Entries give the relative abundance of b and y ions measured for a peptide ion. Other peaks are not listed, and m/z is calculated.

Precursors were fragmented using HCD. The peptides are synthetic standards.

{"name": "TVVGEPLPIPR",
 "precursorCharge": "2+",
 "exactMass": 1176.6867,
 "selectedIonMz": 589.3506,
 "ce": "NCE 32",
 "peakList": [
  {"mz": 175.119, "intensity": 8.7, "ion": "y1"},
  {"mz": 201.123, "intensity": 70.7, "ion": "b2"},
  {"mz": 272.172, "intensity": 14.0, "ion": "y2"},
  {"mz": 300.192, "intensity": 9.4, "ion": "b3"},
  {"mz": 346.726, "intensity": 12.7, "ion": "y6^2"},
  {"mz": 357.213, "intensity": 5.8, "ion": "b4"},
  {"mz": 482.309, "intensity": 28.1, "ion": "y4"},
  {"mz": 486.256, "intensity": 4.0, "ion": "b5"},
  {"mz": 489.293, "intensity": 2.6, "ion": "y9^2"},
  {"mz": 583.309, "intensity": 1.4, "ion": "b6"},
  {"mz": 595.393, "intensity": 4.1, "ion": "y5"},
  {"mz": 692.445, "intensity": 100.0, "ion": "y6"},
  {"mz": 821.488, "intensity": 7.6, "ion": "y7"},
  {"mz": 878.509, "intensity": 47.9, "ion": "y8"},
  {"mz": 977.578, "intensity": 48.7, "ion": "y9"}
]}

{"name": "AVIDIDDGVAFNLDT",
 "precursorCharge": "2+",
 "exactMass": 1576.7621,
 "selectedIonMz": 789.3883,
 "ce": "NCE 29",
 "peakList": [
  {"mz": 120.066, "intensity": 39.3, "ion": "y1"},
  {"mz": 171.113, "intensity": 77.4, "ion": "b2"},
  {"mz": 235.092, "intensity": 49.9, "ion": "y2"},
  {"mz": 284.197, "intensity": 31.9, "ion": "b3"},
  {"mz": 399.224, "intensity": 100.0, "ion": "b4"},
  {"mz": 512.308, "intensity": 22.3, "ion": "b5"},
  {"mz": 680.325, "intensity": 16.7, "ion": "y6"},
  {"mz": 799.383, "intensity": 28.4, "ion": "b8"},
  {"mz": 898.452, "intensity": 39.2, "ion": "b9"},
  {"mz": 969.489, "intensity": 37.7, "ion": "b10"},
  {"mz": 1116.557, "intensity": 16.1, "ion": "b11"},
  {"mz": 1343.684, "intensity": 18.7, "ion": "b13"}
]}

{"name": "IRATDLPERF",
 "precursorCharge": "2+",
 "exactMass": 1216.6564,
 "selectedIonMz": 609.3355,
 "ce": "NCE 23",
 "peakList": [
  {"mz": 166.086, "intensity": 12.9, "ion": "y1"},
  {"mz": 322.187, "intensity": 10.4, "ion": "y2"},
  {"mz": 526.796, "intensity": 10.6, "ion": "b9^2"},
  {"mz": 557.304, "intensity": 91.9, "ion": "b5"},
  {"mz": 661.367, "intensity": 100.0, "ion": "y5"},
  {"mz": 670.388, "intensity": 10.9, "ion": "b6"},
  {"mz": 896.484, "intensity": 11.3, "ion": "b8"},
  {"mz": 948.479, "intensity": 8.5, "ion": "y8"}
]}

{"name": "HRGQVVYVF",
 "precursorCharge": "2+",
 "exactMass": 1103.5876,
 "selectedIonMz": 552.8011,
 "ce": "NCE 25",
 "peakList": [
  {"mz": 166.086, "intensity": 20.6, "ion": "y1"},
  {"mz": 240.127, "intensity": 0.6, "ion": "b4^2"},
  {"mz": 265.155, "intensity": 16.2, "ion": "y2"},
  {"mz": 289.662, "intensity": 3.0, "ion": "b5^2"},
  {"mz": 294.167, "intensity": 0.9, "ion": "b2"},
  {"mz": 339.196, "intensity": 24.4, "ion": "b6^2"},
  {"mz": 420.727, "intensity": 100.0, "ion": "b7^2"},
  {"mz": 428.218, "intensity": 2.8, "ion": "y3"},
  {"mz": 470.262, "intensity": 57.0, "ion": "b8^2"},
  {"mz": 479.247, "intensity": 1.5, "ion": "b4"},
  {"mz": 527.286, "intensity": 0.5, "ion": "y4"},
  {"mz": 578.316, "intensity": 6.2, "ion": "b5"},
  {"mz": 677.384, "intensity": 31.5, "ion": "b6"},
  {"mz": 840.448, "intensity": 50.3, "ion": "b7"}
]}

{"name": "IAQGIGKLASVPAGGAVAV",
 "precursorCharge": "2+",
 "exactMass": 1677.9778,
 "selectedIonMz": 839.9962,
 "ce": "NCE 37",
 "peakList": [
  {"mz": 118.086, "intensity": 15.8, "ion": "y1"},
  {"mz": 185.128, "intensity": 43.0, "ion": "b2"},
  {"mz": 189.123, "intensity": 50.9, "ion": "y2"},
  {"mz": 288.192, "intensity": 11.1, "ion": "y3"},
  {"mz": 313.187, "intensity": 41.1, "ion": "b3"},
  {"mz": 370.208, "intensity": 100.0, "ion": "b4"},
  {"mz": 470.285, "intensity": 4.2, "ion": "b10^2"},
  {"mz": 473.272, "intensity": 3.2, "ion": "y6"},
  {"mz": 483.293, "intensity": 44.6, "ion": "b5"},
  {"mz": 519.819, "intensity": 2.1, "ion": "b11^2"},
  {"mz": 632.375, "intensity": 2.5, "ion": "b14^2"},
  {"mz": 641.362, "intensity": 46.5, "ion": "y8"},
  {"mz": 655.396, "intensity": 2.4, "ion": "y15^2"},
  {"mz": 660.885, "intensity": 3.4, "ion": "b15^2"},
  {"mz": 668.409, "intensity": 27.9, "ion": "b7"},
  {"mz": 696.404, "intensity": 3.8, "ion": "b16^2"},
  {"mz": 740.430, "intensity": 5.4, "ion": "y9"},
  {"mz": 781.493, "intensity": 31.7, "ion": "b8"},
  {"mz": 852.530, "intensity": 29.4, "ion": "b9"},
  {"mz": 939.562, "intensity": 22.1, "ion": "b10"},
  {"mz": 1038.631, "intensity": 67.9, "ion": "b11"},
  {"mz": 1196.700, "intensity": 2.6, "ion": "y14"},
  {"mz": 1206.720, "intensity": 3.0, "ion": "b13"},
  {"mz": 1391.801, "intensity": 5.3, "ion": "b16"}
]}

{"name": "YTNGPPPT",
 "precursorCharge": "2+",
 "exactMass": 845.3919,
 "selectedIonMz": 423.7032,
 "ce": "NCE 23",
 "peakList": [
  {"mz": 217.118, "intensity": 12.3, "ion": "y2"},
  {"mz": 265.118, "intensity": 100.0, "ion": "b2"},
  {"mz": 314.171, "intensity": 11.0, "ion": "y3"},
  {"mz": 379.161, "intensity": 8.2, "ion": "b3"},
  {"mz": 436.183, "intensity": 15.6, "ion": "b4"},
  {"mz": 533.235, "intensity": 11.5, "ion": "b5"},
  {"mz": 630.288, "intensity": 13.6, "ion": "b6"}
]}

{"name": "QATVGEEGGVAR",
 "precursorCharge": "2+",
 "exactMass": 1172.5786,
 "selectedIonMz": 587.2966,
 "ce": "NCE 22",
 "peakList": [
  {"mz": 175.119, "intensity": 7.4, "ion": "y1"},
  {"mz": 200.103, "intensity": 32.3, "ion": "b2"},
  {"mz": 246.156, "intensity": 12.2, "ion": "y2"},
  {"mz": 301.151, "intensity": 10.2, "ion": "b3"},
  {"mz": 400.219, "intensity": 11.6, "ion": "b4"},
  {"mz": 437.225, "intensity": 16.8, "ion": "y9^2"},
  {"mz": 459.267, "intensity": 27.8, "ion": "y5"},
  {"mz": 487.749, "intensity": 11.7, "ion": "y10^2"},
  {"mz": 588.310, "intensity": 51.4, "ion": "y6"},
  {"mz": 717.353, "intensity": 12.3, "ion": "y7"},
  {"mz": 774.374, "intensity": 100.0, "ion": "y8"},
  {"mz": 873.442, "intensity": 14.2, "ion": "y9"},
  {"mz": 974.490, "intensity": 33.6, "ion": "y10"}
]}

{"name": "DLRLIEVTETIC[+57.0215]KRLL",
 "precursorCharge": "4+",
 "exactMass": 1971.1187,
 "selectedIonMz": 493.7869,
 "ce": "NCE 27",
 "peakList": [
  {"mz": 132.102, "intensity": 52.5, "ion": "y1"},
  {"mz": 229.118, "intensity": 35.0, "ion": "b2"},
  {"mz": 245.186, "intensity": 11.5, "ion": "y2"},
  {"mz": 306.197, "intensity": 5.2, "ion": "b5^2"},
  {"mz": 370.719, "intensity": 8.6, "ion": "b6^2"},
  {"mz": 378.550, "intensity": 10.0, "ion": "y9^3"},
  {"mz": 385.219, "intensity": 10.6, "ion": "b3"},
  {"mz": 401.287, "intensity": 4.7, "ion": "y3"},
  {"mz": 411.573, "intensity": 5.0, "ion": "y10^3"},
  {"mz": 452.276, "intensity": 20.6, "ion": "y7^2"},
  {"mz": 470.777, "intensity": 3.7, "ion": "b8^2"},
  {"mz": 498.303, "intensity": 39.1, "ion": "b4"},
  {"mz": 516.797, "intensity": 23.9, "ion": "y8^2"},
  {"mz": 567.321, "intensity": 100.0, "ion": "y9^2"},
  {"mz": 582.010, "intensity": 22.8, "ion": "y14^3"},
  {"mz": 611.388, "intensity": 27.7, "ion": "b5"},
  {"mz": 616.855, "intensity": 66.9, "ion": "y10^2"},
  {"mz": 681.376, "intensity": 65.7, "ion": "y11^2"},
  {"mz": 689.413, "intensity": 7.2, "ion": "y5"},
  {"mz": 740.430, "intensity": 36.2, "ion": "b6"},
  {"mz": 839.499, "intensity": 5.3, "ion": "b7"}
]}

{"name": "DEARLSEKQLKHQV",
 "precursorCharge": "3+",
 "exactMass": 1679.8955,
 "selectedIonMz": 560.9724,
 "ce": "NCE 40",
 "peakList": [
  {"mz": 118.086, "intensity": 37.4, "ion": "y1"},
  {"mz": 236.611, "intensity": 6.1, "ion": "b4^2"},
  {"mz": 245.077, "intensity": 63.7, "ion": "b2"},
  {"mz": 246.145, "intensity": 26.4, "ion": "y2"},
  {"mz": 316.114, "intensity": 7.3, "ion": "b3"},
  {"mz": 376.724, "intensity": 3.2, "ion": "y6^2"},
  {"mz": 383.204, "intensity": 100.0, "ion": "y3"},
  {"mz": 440.772, "intensity": 6.6, "ion": "y7^2"},
  {"mz": 465.238, "intensity": 6.6, "ion": "b8^2"},
  {"mz": 511.299, "intensity": 30.1, "ion": "y4"},
  {"mz": 529.267, "intensity": 46.1, "ion": "b9^2"},
  {"mz": 585.299, "intensity": 22.7, "ion": "b5"},
  {"mz": 585.809, "intensity": 12.7, "ion": "b10^2"},
  {"mz": 624.383, "intensity": 23.8, "ion": "y5"},
  {"mz": 649.857, "intensity": 7.0, "ion": "b11^2"},
  {"mz": 672.331, "intensity": 39.0, "ion": "b6"},
  {"mz": 718.386, "intensity": 22.6, "ion": "b12^2"},
  {"mz": 752.441, "intensity": 13.3, "ion": "y6"},
  {"mz": 801.374, "intensity": 98.3, "ion": "b7"},
  {"mz": 929.469, "intensity": 57.9, "ion": "b8"},
  {"mz": 1057.527, "intensity": 7.3, "ion": "b9"},
  {"mz": 1170.611, "intensity": 8.4, "ion": "b10"},
  {"mz": 1298.706, "intensity": 10.1, "ion": "b11"}
]}

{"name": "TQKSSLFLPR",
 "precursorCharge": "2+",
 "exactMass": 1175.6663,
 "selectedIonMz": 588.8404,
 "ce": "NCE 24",
 "peakList": [
  {"mz": 175.119, "intensity": 3.4, "ion": "y1"},
  {"mz": 230.114, "intensity": 87.5, "ion": "b2"},
  {"mz": 272.172, "intensity": 24.5, "ion": "y2"},
  {"mz": 358.208, "intensity": 13.7, "ion": "b3"},
  {"mz": 385.256, "intensity": 11.7, "ion": "y3"},
  {"mz": 445.241, "intensity": 13.8, "ion": "b4"},
  {"mz": 474.287, "intensity": 81.0, "ion": "y8^2"},
  {"mz": 532.273, "intensity": 3.7, "ion": "b5"},
  {"mz": 532.324, "intensity": 16.5, "ion": "y4"},
  {"mz": 538.317, "intensity": 10.2, "ion": "y9^2"},
  {"mz": 645.357, "intensity": 6.3, "ion": "b6"},
  {"mz": 645.408, "intensity": 9.1, "ion": "y5"},
  {"mz": 732.440, "intensity": 30.1, "ion": "y6"},
  {"mz": 792.425, "intensity": 5.2, "ion": "b7"},
  {"mz": 819.472, "intensity": 100.0, "ion": "y7"},
  {"mz": 905.509, "intensity": 9.4, "ion": "b8"},
  {"mz": 947.567, "intensity": 86.0, "ion": "y8"}
]}

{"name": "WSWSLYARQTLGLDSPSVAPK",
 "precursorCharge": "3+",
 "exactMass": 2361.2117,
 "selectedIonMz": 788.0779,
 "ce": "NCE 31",
 "peakList": [
  {"mz": 147.113, "intensity": 17.1, "ion": "y1"},
  {"mz": 244.166, "intensity": 100.0, "ion": "y2"},
  {"mz": 274.119, "intensity": 47.6, "ion": "b2"},
  {"mz": 315.203, "intensity": 36.6, "ion": "y3"},
  {"mz": 414.271, "intensity": 4.1, "ion": "y4"},
  {"mz": 547.230, "intensity": 7.4, "ion": "b4"},
  {"mz": 598.356, "intensity": 21.6, "ion": "y6"},
  {"mz": 685.388, "intensity": 34.3, "ion": "y7"},
  {"mz": 770.428, "intensity": 19.7, "ion": "y15^2"},
  {"mz": 800.415, "intensity": 24.8, "ion": "y8"},
  {"mz": 851.960, "intensity": 28.7, "ion": "y16^2"},
  {"mz": 908.502, "intensity": 15.1, "ion": "y17^2"},
  {"mz": 913.499, "intensity": 10.8, "ion": "y9"},
  {"mz": 952.018, "intensity": 36.9, "ion": "y18^2"},
  {"mz": 970.520, "intensity": 35.4, "ion": "y10"},
  {"mz": 1045.057, "intensity": 20.9, "ion": "y19^2"},
  {"mz": 1083.604, "intensity": 8.3, "ion": "y11"},
  {"mz": 1088.573, "intensity": 15.2, "ion": "y20^2"},
  {"mz": 1108.560, "intensity": 11.0, "ion": "b20^2"},
  {"mz": 1279.622, "intensity": 6.3, "ion": "b10"}
]}

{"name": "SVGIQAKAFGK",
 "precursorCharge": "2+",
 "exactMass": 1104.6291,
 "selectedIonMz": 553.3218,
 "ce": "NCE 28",
 "peakList": [
  {"mz": 147.113, "intensity": 39.4, "ion": "y1"},
  {"mz": 187.108, "intensity": 36.9, "ion": "b2"},
  {"mz": 204.134, "intensity": 15.6, "ion": "y2"},
  {"mz": 244.129, "intensity": 39.5, "ion": "b3"},
  {"mz": 357.213, "intensity": 9.8, "ion": "b4"},
  {"mz": 375.219, "intensity": 13.1, "ion": "y7^2"},
  {"mz": 422.240, "intensity": 16.9, "ion": "y4"},
  {"mz": 431.761, "intensity": 12.5, "ion": "y8^2"},
  {"mz": 451.758, "intensity": 4.7, "ion": "b9^2"},
  {"mz": 460.272, "intensity": 85.8, "ion": "y9^2"},
  {"mz": 509.806, "intensity": 16.2, "ion": "y10^2"},
  {"mz": 550.335, "intensity": 9.5, "ion": "y5"},
  {"mz": 621.372, "intensity": 39.9, "ion": "y6"},
  {"mz": 749.430, "intensity": 63.0, "ion": "y7"},
  {"mz": 755.441, "intensity": 5.0, "ion": "b8"},
  {"mz": 862.515, "intensity": 10.2, "ion": "y8"},
  {"mz": 902.509, "intensity": 13.0, "ion": "b9"},
  {"mz": 919.536, "intensity": 100.0, "ion": "y9"},
  {"mz": 959.531, "intensity": 10.8, "ion": "b10"}
]}